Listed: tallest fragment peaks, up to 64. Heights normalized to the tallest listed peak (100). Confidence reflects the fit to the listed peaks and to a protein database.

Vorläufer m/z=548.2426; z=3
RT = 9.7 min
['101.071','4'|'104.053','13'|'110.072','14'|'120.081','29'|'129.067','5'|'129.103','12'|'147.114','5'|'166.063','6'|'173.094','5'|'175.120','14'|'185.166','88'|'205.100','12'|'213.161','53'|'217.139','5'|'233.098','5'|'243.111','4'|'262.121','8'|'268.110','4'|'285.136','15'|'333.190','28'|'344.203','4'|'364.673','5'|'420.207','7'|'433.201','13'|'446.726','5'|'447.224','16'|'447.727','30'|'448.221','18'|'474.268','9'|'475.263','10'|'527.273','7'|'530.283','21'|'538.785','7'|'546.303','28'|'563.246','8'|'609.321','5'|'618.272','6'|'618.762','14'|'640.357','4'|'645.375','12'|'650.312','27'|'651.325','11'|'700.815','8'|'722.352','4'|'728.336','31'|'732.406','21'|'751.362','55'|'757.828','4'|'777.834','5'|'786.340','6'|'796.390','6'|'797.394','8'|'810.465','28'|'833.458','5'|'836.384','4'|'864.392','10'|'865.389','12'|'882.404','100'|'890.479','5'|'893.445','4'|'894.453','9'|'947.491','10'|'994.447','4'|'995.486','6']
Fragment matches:
- 101.071: a2
- 104.053: imm M
- 110.072: imm H
- 120.081: imm F
- 129.067: b2
- 175.120: y1
- 243.111: b3
- 364.673: y6^2
- 433.201: y7^2
- 563.246: y9^2
- 618.272: y10-H2O^2
- 618.762: y10-NH3^2
- 700.815: y11^2
- 728.336: y6
- 757.828: y12^2
- 777.834: y13-NH3^2
- 786.340: y13^2
- 865.389: y7
- 994.447: y8
Possible sequences:
1) AGNFQMEHPSH[Oxidation]SER: moderate
2) AGNFQMEHP[Oxidation]SHSER: very weak
Protein's organism: Acididesulfobacillus acetoxydans | Observed mass: 1641.706 Da
Probably mixed in: FGGTSVATAQR, 2+, precursor 547.78. Ions: b2 205.100, b3 262.121, y4 475.263, y5 546.303, y6 645.375, y7 732.406, y8 833.458, y9 890.479, y10 947.491

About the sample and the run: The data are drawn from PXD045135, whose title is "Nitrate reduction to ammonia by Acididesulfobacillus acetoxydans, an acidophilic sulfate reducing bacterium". The sample was prepared from Acididesulfobacillus acetoxydans. Experimental condition: strain: DSM 29876; material: cells; medium: anoxic basal medium with glycerol and yeast extract; time: mid-exponential phase; treatment: nitrate as electron acceptor (20 mM nitrate). The proteins had been digested by trypsin. Acquisition: HCD on Orbitrap Exploris 480.